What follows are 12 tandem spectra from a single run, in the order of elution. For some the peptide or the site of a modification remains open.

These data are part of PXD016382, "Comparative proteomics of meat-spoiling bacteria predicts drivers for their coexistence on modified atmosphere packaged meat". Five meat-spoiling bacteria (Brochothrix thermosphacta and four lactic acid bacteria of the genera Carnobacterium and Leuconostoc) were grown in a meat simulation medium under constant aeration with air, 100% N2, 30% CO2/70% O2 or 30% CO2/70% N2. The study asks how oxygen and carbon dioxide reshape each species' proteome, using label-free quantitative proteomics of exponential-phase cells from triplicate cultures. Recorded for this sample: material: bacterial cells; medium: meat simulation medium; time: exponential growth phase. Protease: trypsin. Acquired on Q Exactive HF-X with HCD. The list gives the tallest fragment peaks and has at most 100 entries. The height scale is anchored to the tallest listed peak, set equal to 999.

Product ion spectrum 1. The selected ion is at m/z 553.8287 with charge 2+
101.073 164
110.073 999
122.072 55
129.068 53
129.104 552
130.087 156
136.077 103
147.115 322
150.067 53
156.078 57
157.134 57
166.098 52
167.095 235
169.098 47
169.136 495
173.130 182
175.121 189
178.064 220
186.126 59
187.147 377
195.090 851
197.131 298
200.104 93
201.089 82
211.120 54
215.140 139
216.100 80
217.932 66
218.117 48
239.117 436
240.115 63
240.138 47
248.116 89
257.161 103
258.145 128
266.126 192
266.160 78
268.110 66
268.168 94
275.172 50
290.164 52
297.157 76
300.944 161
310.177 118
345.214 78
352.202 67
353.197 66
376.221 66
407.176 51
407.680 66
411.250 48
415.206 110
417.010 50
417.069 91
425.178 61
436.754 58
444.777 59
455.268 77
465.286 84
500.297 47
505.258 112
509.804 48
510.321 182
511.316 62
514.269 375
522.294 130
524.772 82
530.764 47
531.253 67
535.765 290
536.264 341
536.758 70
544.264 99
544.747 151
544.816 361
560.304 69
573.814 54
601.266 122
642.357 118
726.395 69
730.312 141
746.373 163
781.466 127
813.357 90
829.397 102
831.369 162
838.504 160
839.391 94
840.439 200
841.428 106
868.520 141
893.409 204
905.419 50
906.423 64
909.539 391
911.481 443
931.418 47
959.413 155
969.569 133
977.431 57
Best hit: HTIIKPAQQA
Confidence in the match: possible, 45%
Runners-up: none close
Assigned peaks:
101.073  imm. Q
110.073  imm. H
200.104  y2-H2O
201.089  y2-NH3
211.120  a2
218.117  y2
239.117  b2
297.157  int(PAQ)
352.202  b3
436.754  b8-NH3 2+
465.286  b4
500.297  b9-H2O 2+
514.269  y5
544.816  precursor-H2O 2+
642.357  y6
868.520  y8
969.569  y9

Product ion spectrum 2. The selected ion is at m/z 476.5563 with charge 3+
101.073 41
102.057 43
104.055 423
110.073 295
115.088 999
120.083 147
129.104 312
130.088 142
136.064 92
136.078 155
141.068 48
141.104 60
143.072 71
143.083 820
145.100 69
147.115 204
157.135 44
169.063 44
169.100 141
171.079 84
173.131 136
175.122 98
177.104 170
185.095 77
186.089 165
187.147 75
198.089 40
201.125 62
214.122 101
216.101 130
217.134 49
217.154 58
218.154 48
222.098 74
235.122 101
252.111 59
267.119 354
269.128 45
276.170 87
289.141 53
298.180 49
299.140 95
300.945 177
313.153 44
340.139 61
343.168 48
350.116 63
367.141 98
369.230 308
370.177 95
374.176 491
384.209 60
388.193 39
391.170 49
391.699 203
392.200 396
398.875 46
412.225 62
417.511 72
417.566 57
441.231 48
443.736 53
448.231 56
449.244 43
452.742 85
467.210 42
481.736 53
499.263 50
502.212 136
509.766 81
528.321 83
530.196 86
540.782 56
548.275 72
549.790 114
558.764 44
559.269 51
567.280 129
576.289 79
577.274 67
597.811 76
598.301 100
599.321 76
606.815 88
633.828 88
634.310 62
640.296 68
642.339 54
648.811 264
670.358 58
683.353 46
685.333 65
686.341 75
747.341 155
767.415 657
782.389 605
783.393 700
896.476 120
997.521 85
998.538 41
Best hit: MYDNHPATEPPR
Confidence in the match: confident, 99%
Runners-up: none close
Modifications: none
Mass error: +12.0 ppm
Explained intensity: 25%
Bond coverage: 9 of 11
Assigned peaks:
102.057  imm. E
104.055  imm. M
110.073  imm. H
136.078  imm. Y
175.122  y1
267.119  a2
367.141  int(DNH)
369.230  y3
384.209  y7 2+
443.736  y8-H2O 2+
452.742  y8 2+
509.766  y9 2+
558.764  y10-NH3 2+
559.269  y10-NH3 2+ 13C
567.280  y10 2+
599.321  y5
640.296  y11-NH3 2+
648.811  y11 2+
670.358  y6
767.415  y7

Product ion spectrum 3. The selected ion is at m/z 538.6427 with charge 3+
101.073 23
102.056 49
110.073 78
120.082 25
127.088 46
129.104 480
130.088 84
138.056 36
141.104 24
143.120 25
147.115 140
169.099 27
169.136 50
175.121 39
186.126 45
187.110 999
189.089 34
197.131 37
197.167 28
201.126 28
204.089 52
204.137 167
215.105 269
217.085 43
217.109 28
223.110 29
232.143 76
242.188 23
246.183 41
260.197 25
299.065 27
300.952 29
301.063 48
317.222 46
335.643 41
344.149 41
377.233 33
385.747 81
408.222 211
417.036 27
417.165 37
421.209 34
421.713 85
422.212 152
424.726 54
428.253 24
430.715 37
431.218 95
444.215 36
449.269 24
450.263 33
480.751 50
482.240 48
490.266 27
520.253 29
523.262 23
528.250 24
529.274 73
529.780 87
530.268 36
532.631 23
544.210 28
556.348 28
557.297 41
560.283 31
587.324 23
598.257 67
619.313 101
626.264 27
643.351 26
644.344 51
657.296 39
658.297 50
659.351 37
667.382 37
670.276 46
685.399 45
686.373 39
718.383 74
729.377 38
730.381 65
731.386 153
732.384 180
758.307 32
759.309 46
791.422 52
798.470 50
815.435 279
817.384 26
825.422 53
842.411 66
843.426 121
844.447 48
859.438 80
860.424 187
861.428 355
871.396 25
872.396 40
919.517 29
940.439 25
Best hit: KIADKEIPVENTQK isolated at M+1
Confidence in the match: confident, 99%
Runners-up: none close
Modifications: none
Explained intensity: 26%
Bond coverage: 9 of 13
Taxon: Leuconostoc gasicomitatum
Assigned peaks:
101.073  imm. Q
102.056  imm. E
129.104  y1-H2O
130.088  y1-NH3
147.115  y1
242.188  b2
408.222  y7 2+
428.253  b4
490.266  y4
529.274  y9 2+
529.780  y9 2+ 13C
532.631  precursor-NH3 3+
556.348  b5
619.313  y5
667.382  b6-H2O
685.399  b6
686.373  y12 2+
718.383  y6
798.470  b7
815.435  y7

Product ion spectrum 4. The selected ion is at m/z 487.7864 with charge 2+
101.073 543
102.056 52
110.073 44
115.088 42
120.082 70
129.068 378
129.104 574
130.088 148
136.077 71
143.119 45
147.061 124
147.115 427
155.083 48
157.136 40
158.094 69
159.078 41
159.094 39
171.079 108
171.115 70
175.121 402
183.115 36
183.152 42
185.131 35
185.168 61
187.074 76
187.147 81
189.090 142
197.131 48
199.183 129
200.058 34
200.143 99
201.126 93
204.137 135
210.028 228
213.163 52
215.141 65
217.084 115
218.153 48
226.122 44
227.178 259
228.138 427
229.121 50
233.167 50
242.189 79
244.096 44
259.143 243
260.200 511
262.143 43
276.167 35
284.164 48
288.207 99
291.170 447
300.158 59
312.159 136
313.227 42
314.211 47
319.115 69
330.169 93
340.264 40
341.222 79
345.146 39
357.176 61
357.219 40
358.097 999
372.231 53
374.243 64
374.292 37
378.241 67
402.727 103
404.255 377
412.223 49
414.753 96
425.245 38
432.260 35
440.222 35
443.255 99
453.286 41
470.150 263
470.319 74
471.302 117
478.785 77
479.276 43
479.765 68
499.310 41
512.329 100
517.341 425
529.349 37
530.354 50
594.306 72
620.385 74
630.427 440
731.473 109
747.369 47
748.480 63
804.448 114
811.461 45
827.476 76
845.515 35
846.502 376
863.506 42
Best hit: GAN(+0.98)TIIISGK
Confidence in the match: confident, 99%
Runners-up: none close
Modifications: deamidation on N3
Mass error: +14.2 ppm
Explained intensity: 40%
Bond coverage: 8 of 9
Assigned peaks:
101.073  a2
129.068  b2
129.104  y1-H2O
130.088  y1-NH3
147.115  y1
204.137  y2
244.096  b3
291.170  y3
312.159  int(N(+0.98)TI-H2O)
314.211  int(IIS)
330.169  int(N(+0.98)TI)
340.264  int(III)
345.146  b4
404.255  y4
414.753  y8-H2O 2+
440.222  b5-H2O
443.255  int(N(+0.98)TII)
478.785  precursor-H2O 2+
479.276  precursor-NH3 2+
517.341  y5
630.427  y6
731.473  y7
846.502  y8

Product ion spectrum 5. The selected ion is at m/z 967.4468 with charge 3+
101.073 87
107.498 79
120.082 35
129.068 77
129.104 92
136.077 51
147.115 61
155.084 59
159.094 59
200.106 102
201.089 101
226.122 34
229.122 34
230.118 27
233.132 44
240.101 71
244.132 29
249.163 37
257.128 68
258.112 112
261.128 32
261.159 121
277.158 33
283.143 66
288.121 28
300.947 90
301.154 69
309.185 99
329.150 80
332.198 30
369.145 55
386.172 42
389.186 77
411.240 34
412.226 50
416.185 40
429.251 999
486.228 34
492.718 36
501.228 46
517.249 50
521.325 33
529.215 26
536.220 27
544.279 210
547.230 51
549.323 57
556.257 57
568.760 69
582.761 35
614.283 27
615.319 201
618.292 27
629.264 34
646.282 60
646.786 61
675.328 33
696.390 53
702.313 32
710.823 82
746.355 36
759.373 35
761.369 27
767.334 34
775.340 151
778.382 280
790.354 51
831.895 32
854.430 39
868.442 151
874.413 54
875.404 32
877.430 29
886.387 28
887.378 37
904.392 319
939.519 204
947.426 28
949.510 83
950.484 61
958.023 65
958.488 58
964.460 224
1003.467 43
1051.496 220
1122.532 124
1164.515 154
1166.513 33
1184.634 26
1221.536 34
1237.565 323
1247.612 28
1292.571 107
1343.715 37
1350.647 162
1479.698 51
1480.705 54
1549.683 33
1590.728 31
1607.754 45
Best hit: GAAESMKDNPYQQEIDASWYADPANK isolated at M+1
Confidence in the match: confident, 99%
Runners-up: none close
Modifications: none
Explained intensity: 74%
Bond coverage: 24 of 25
Assigned peaks:
101.073  a2
129.068  b2
129.104  y1-H2O
136.077  imm. Y
147.115  y1
159.094  imm. W
200.106  b3
201.089  int(AE)
229.122  int(ID)
230.118  int(QE-CO)
233.132  int(PY-CO)
240.101  int(QE-H2O)
244.132  y2-NH3
257.128  int(QQ)
258.112  int(QE)
261.128  int(PY)
261.159  y2
283.143  int(PAN)
288.121  int(AES)
301.154  a4
329.150  b4
332.198  y3
386.172  int(QQE)
389.186  int(PYQ)
411.240  y4-H2O
412.226  y4-NH3
416.185  b5
429.251  y4
486.228  int(QEID)
492.718  b10-NH3 2+
501.228  b10 2+
517.249  y9-H2O 2+
529.215  b6-H2O
536.220  int(WYAD)
544.279  y5
547.230  b6
582.761  b11 2+
615.319  y6
646.786  b12 2+
675.328  b7
702.313  b13-NH3 2+
710.823  b13 2+
759.373  int(PYQQEI)
775.340  b14 2+
778.382  y7
790.354  b8
886.387  b9-H2O
904.392  b9
964.460  y8
1051.496  y9
1122.532  y10
1164.515  b11
1237.565  y11
1292.571  b12
1350.647  y12
1479.698  y13
1480.705  y13 13C
1549.683  b14
1590.728  y14-NH3
1607.754  y14

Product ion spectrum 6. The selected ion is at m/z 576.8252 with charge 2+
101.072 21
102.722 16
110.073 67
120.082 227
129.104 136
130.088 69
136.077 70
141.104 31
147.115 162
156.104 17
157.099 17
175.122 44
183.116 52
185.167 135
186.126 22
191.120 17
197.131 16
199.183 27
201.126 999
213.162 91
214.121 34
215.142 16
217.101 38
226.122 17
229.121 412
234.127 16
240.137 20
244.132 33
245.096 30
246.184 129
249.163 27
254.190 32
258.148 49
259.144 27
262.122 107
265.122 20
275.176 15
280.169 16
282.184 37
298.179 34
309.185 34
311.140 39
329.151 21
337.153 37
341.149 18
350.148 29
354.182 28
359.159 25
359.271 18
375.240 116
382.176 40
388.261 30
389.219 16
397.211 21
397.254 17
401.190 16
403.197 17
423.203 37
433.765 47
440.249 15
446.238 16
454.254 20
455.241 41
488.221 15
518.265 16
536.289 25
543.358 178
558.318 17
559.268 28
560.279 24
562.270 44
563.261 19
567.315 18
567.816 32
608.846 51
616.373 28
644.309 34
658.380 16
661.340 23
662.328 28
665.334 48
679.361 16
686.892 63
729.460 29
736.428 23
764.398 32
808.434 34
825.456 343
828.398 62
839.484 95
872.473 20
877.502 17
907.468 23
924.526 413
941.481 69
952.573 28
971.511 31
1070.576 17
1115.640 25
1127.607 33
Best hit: DLVD(-18.01)NAPSIVK
Confidence in the match: probable, 85%
Runners-up: none close
Modifications: dehydration on D4
Mass error: +14.9 ppm
Explained intensity: 55%
Bond coverage: 6 of 10
Assigned peaks:
129.104  y1-H2O
130.088  y1-NH3
147.115  y1
185.167  int(LV-CO)
201.126  a2
213.162  int(LV)
229.121  b2
246.184  y2
280.169  int(PSI-H2O)
298.179  int(PSI)
311.140  int(VD(-18.01)N)
359.271  y3
382.176  int(VD(-18.01)NA)
454.254  y9-NH3 2+
543.358  y5
567.816  precursor-H2O 2+
808.434  y8-NH3
825.456  y8
907.468  b9
924.526  y9

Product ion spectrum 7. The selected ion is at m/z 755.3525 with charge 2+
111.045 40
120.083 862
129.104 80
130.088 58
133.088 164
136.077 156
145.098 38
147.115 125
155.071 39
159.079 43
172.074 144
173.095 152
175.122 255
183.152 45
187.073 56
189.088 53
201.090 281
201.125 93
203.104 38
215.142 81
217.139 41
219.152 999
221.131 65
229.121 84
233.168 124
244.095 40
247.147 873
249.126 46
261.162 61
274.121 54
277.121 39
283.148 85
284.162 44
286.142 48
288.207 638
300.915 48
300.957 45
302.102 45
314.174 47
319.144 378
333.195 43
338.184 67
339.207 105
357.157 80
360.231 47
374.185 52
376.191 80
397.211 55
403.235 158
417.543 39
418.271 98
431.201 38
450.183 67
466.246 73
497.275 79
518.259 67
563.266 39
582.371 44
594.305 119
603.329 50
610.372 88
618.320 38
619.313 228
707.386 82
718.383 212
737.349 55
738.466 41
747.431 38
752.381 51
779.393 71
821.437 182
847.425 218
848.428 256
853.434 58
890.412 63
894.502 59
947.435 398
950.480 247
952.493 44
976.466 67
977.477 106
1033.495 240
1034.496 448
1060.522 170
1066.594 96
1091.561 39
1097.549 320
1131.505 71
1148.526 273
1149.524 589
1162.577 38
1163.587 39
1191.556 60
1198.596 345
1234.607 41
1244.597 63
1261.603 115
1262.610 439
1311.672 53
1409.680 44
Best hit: GNFMIGGDDAQAWK
Confidence in the match: probable, 95%
Runners-up: none close
Modifications: none
Mass error: +12.3 ppm
Explained intensity: 18%
Bond coverage: 8 of 13
Taxon: Leuconostoc gelidum
Assigned peaks:
120.083  imm. F
129.104  y1-H2O
130.088  y1-NH3
147.115  y1
172.074  b2
319.144  b3
333.195  y2
450.183  b4
563.266  b5
603.329  y5
890.412  y8
947.435  y9
1060.522  y10
1191.556  y11

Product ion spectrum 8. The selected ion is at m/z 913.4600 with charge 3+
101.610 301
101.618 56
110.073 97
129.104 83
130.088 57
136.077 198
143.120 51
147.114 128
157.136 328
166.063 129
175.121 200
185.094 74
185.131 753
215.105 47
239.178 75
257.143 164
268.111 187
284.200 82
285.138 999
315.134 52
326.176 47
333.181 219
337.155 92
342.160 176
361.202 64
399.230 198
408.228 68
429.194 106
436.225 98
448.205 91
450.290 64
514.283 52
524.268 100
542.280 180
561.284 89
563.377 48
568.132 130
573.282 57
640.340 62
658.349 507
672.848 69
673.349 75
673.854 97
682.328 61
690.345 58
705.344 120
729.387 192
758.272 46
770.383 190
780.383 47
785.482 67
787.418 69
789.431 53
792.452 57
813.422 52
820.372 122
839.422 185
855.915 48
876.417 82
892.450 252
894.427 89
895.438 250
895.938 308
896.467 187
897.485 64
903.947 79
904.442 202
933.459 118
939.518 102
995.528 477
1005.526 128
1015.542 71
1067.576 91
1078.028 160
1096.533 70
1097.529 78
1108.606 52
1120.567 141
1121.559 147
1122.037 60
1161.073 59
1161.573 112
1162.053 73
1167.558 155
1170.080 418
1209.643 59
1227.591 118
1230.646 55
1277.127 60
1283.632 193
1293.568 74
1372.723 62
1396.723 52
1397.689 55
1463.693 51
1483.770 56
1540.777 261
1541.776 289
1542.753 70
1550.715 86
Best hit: IAVDPSPATVHVSGISQSDWENNWK isolated at M+1
Confidence in the match: probable, 90%
Runners-up: none close
Modifications: none
Explained intensity: 24%
Bond coverage: 11 of 24
Taxon: Leuconostoc gasicomitatum
Assigned peaks:
110.073  imm. H
129.104  y1-H2O
130.088  y1-NH3
147.114  y1
157.136  a2
185.131  b2
284.200  b3
337.155  y5-NH3 2+
399.230  b4
561.284  y4
876.417  y6
1078.028  y19 2+
1121.559  y20 2+
1161.073  y21-H2O 2+
1161.573  y21-NH3 2+
1170.080  y21 2+
1227.591  y22 2+
1277.127  y23 2+
1293.568  y10
1463.693  y12
1550.715  y13

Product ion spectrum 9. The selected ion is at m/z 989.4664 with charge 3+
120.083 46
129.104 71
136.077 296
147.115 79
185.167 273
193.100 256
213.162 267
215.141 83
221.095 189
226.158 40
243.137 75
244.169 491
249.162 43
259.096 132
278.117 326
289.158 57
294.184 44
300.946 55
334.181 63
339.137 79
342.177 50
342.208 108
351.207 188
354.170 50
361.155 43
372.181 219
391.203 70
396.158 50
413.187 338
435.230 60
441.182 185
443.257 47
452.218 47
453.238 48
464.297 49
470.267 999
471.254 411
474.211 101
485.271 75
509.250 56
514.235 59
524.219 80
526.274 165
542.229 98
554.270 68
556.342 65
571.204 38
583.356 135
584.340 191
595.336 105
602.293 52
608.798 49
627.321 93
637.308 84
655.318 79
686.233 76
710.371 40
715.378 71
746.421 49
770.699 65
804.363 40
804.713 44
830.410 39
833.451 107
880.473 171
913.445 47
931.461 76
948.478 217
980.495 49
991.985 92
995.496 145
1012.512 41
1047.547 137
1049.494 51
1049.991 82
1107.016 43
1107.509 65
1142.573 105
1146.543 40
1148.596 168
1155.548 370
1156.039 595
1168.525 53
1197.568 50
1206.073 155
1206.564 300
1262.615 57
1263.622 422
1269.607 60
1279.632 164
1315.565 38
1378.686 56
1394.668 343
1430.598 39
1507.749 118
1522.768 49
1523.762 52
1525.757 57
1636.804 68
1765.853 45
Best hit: GYGYITPDDGGEDVFVHFNGIDM(+15.99)VGFK isolated at M+1
Confidence in the match: likely, 65%
Runners-up: GYGYITPDDGGEDVFVH(+15.99)FNGIDMVGFK isolated at M+1 (unlikely, 25%)
The fragments leave the site open.
Taxon: Leuconostoc gelidum
Assigned peaks under the best match:
120.083  imm. F
129.104  y1-H2O
136.077  imm. Y
147.115  y1
193.100  a2
221.095  b2
278.117  b3
294.184  y2
334.181  y3-NH3
351.207  y3
413.187  a4
435.230  int(GYIT)
441.182  b4
526.274  a5
554.270  b5
571.204  int(PDDGGE)
627.321  a6
637.308  b6-H2O
655.318  b6
1049.991  y19 2+
1107.509  y20 2+
1156.039  y21 2+
1206.564  y22 2+
1262.615  y11-H2O
1263.622  y11-H2O 13C

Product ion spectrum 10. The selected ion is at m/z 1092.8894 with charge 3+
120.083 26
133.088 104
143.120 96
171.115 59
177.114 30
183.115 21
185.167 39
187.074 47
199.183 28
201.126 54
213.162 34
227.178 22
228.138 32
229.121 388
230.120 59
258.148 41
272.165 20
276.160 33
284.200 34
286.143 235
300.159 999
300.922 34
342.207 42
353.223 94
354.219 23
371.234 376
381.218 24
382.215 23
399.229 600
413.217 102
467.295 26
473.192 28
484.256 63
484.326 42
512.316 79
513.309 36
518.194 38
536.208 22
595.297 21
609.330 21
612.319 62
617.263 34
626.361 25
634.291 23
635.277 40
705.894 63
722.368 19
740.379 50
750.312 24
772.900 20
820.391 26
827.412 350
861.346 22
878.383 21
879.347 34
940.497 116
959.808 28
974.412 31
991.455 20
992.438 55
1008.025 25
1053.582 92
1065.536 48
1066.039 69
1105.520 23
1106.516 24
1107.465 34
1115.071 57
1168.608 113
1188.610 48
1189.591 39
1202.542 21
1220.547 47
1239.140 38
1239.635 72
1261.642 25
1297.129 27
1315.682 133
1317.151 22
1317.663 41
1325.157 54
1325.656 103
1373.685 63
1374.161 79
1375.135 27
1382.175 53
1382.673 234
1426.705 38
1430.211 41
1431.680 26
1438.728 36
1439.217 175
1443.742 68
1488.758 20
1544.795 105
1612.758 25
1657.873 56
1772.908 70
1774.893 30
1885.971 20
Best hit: IDAVIN(+0.98)GDTFVDEIDLTQFDLISQQAHEK isolated at M+1
Confidence in the match: likely, 75%
Runners-up: IDAVINGDTFVDEIDLTQFDLISQQAHEK isolated at M+2 (unlikely, 15%)
The extra dalton could be deamidation or an isotope peak.
Taxon: Leuconostoc gasicomitatum
Assigned peaks under the best match:
120.083  imm. F
143.120  int(AV-CO)
171.115  int(AV)
185.167  int(VI-CO)
187.074  int(DA)
199.183  int(LI-CO)
201.126  a2
213.162  int(VI)
227.178  int(LI)
229.121  b2
258.148  y2-H2O
272.165  a3
276.160  y2
284.200  int(AVI)
286.143  int(DAV)
300.159  b3
342.207  int(IDL)
371.234  a4
381.218  b4-H2O
399.229  b4
413.217  y3
473.192  int(DEID)
484.256  y4
512.316  b5
595.297  y5-NH3
609.330  b6-H2O
612.319  y5
722.368  y12 2+
740.379  y6
772.900  y13 2+
827.412  y7
940.497  y8
1008.025  y17 2+
1053.582  y9
1065.536  y18 2+
1066.039  y18 2+ 13C
1115.071  y19 2+
1168.608  y10
1188.610  y20 2+
1239.140  y21 2+
1239.635  y21 2+ 13C
1315.682  y11
1325.157  y23 2+
1325.656  y23 2+ 13C
1374.161  y24-NH3 2+
1382.673  y24 2+
1426.705  y12-NH3
1430.211  y25-H2O 2+
1439.217  y25 2+
1443.742  y12
1488.758  y26 2+
1544.795  y13
1657.873  y14
1772.908  y15

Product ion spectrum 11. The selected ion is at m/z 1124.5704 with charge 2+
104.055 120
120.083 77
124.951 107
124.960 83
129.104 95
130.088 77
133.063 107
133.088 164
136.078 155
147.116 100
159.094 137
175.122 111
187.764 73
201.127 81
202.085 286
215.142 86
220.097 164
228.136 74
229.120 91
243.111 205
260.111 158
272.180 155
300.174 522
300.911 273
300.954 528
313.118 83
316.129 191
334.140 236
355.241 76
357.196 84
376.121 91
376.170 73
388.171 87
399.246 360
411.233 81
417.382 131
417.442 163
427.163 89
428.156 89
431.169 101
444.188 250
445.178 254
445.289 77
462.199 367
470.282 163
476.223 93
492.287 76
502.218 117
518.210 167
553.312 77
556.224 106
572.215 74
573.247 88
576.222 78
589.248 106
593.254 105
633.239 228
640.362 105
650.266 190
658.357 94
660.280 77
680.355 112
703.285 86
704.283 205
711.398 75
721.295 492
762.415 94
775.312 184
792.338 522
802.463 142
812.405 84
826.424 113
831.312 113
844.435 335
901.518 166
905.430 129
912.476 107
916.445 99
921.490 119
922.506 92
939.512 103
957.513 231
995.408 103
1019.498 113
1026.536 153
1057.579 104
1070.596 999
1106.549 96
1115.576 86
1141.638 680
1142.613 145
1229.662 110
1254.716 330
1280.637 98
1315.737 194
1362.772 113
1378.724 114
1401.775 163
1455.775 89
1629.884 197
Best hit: LWVASTADISLANIAAGMQNSN isolated at M+1
Confidence in the match: likely, 80%
Runners-up: LWVASTADISLAN(+0.98)IAAGMQNSN (unlikely, 15%)
The extra dalton could be deamidation or an isotope peak.
Taxon: Leuconostoc gasicomitatum
Assigned peaks under the best match:
104.055  imm. M
133.063  y1
159.094  imm. W
202.085  y2-H2O
220.097  y2
260.111  int(AGM)
272.180  a2
300.174  b2
316.129  y3-H2O
334.140  y3
357.196  int(WVA)
388.171  int(AGMQ)
399.246  b3
444.188  y4-H2O
445.178  y4-NH3
462.199  y4
470.282  b4
576.222  y5-NH3
593.254  y5
633.239  y6-NH3
640.362  b6-H2O
650.266  y6
658.357  b6
703.285  y7-H2O
704.283  y7-NH3
711.398  b7-H2O
721.295  y7
775.312  y8-NH3
792.338  y8
826.424  b8-H2O
844.435  b8
905.430  y9
939.512  b9-H2O
957.513  b9
1026.536  b10-H2O
1115.576  precursor-NH3 2+
1455.775  b14

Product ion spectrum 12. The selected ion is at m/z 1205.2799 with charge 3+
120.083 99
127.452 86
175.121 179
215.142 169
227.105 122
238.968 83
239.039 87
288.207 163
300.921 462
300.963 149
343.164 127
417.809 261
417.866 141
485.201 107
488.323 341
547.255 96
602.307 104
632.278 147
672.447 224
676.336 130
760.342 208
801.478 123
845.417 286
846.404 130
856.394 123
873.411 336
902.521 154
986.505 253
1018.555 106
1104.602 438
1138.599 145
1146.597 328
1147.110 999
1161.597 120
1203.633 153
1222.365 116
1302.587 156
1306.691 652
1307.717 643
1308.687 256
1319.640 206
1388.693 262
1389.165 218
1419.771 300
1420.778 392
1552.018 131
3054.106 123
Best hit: LNDAYVGMNDIIPESGN(+0.98)FQLITTSDTEALSLLR isolated at M+2
Confidence in the match: possible, 50%
Runners-up: LNDAYVGMNDIIPESGNFQLITTSDTEALSLLR isolated at M+3 (unlikely, 20%); LNDAYVGMNDIIPESGNFQ(+0.98)LITTSDTEALSLLR isolated at M+2 (unlikely, 15%)
The extra dalton could be deamidation or an isotope peak.
Taxon: Leuconostoc gasicomitatum
Assigned peaks under the best match:
120.083  imm. F
175.121  y1
288.207  y2
343.164  b3
488.323  y4
672.447  y6
676.336  b6
801.478  y7
846.404  b8-H2O
902.521  y8
1104.602  y10
1138.599  y21-NH3 2+
1147.110  y21 2+
1203.633  y22 2+
1306.691  y12
1308.687  y24-H2O 2+
1319.640  b12
1419.771  y13
1420.778  y13 13C